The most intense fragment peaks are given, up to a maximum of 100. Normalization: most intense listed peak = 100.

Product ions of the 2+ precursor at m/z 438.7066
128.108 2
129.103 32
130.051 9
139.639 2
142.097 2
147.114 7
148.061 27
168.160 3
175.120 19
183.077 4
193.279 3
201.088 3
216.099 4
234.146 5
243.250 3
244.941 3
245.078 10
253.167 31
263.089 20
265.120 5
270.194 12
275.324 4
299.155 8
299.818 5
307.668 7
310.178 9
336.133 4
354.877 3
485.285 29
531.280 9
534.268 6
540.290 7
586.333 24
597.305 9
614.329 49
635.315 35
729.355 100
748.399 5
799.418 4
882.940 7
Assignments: 148.06 = y1 +E | 263.09 = y2 +D | 270.19 = b2 +LR | 485.29 = b4 +SQ | 614.33 = b5 +E | 307.67 = b5(2+) | 729.36 = b6 +D | 130.05 = y1-18 | 245.08 = y2-18 | 253.17 = b2-17 | 597.31 = b5-17 | 299.16 = b5-17(2+) | 586.33 = a5 | 216.10 = int. SQ
Shortlist:
* LRSQEDE | 95%
Molecular formula: C34H57N11O16
Theoretical neutral mass: 875.3985 Da
Bond coverage: 4 of 6
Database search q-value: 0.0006
Precursor neutral mass: 875.399 Da
Residues the ladder does not order: L1-R2, S3-Q4

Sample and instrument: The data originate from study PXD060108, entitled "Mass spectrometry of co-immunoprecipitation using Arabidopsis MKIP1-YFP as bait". Organism: Arabidopsis thaliana. The sample: strain: Col-0; extract: anti-YFP co-immunoprecipitate. The protein sample was treated with trypsin for digestion. Instrument = Q Exactive. Peaks come from MaxQuant's processed lists, in which most multiply charged fragments are given as 1+.